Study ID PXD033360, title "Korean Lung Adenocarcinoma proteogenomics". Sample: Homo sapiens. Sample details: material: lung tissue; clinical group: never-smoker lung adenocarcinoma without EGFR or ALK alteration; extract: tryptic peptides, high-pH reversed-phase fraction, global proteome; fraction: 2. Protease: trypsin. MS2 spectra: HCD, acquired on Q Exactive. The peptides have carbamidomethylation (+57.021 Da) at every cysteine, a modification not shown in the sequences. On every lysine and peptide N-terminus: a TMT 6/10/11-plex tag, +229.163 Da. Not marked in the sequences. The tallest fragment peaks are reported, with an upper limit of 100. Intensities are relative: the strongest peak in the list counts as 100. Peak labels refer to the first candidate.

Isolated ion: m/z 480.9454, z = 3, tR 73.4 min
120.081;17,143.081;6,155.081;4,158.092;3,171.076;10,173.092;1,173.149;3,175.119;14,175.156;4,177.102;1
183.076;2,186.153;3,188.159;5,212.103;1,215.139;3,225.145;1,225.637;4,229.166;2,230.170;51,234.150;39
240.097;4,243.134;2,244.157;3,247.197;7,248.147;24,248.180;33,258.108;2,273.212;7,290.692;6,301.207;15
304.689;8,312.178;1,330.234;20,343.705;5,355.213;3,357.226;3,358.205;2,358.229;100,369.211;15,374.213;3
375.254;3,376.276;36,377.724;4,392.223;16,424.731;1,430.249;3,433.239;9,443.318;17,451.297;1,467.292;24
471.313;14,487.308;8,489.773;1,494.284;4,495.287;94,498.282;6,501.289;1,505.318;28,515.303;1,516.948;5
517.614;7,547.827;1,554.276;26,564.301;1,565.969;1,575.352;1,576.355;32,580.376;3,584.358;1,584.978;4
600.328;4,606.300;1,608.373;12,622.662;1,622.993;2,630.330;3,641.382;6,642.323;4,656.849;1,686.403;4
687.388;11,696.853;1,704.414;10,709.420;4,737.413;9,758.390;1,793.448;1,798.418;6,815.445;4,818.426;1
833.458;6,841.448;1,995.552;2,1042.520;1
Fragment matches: 215.139 (internal LE-CO); 230.170 (cleaved tag); 240.097 (internal EQ-H2O); 243.134 (internal LE); 244.157 (y(2)-H2O++); 248.147 (b(2)++); 258.108 (internal EQ); 304.689 (b(3)++); 330.234 (a(1)); 343.705 (y(4)-H2O++); 358.229 (b(1)); 369.211 (b(4)++); 376.276 (y(1)); 424.731 (b(5)-NH3++); 433.239 (b(5)++); 467.292 (a(2)); 487.308 (y(2)-H2O); 495.287 (b(2)); 505.318 (y(2)); 576.355 (y(3)); 580.376 (a(3)); 608.373 (b(3)); 686.403 (y(4)-H2O); 687.388 (y(4)-NH3); 704.414 (y(4)); 709.420 (a(4)); 737.413 (b(4)); 815.445 (y(5)-H2O); 833.458 (y(5))
Suggested sequence: QHLEQAEK
Confidence in the match: 99%
Could also be: -
Modifications: only the fixed ones
Chemical formula: C57[13C]8H107N15[15N]2O19
Theoretical neutral mass: 1439.8138 Da
Precursor error: +0.4 ppm
Share of listed intensity explained: 60%
Bond coverage: 7 of 7
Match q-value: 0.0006
Protein: Alpha-actinin-4 (ACTN4, O43707)
Protein positions: 388-395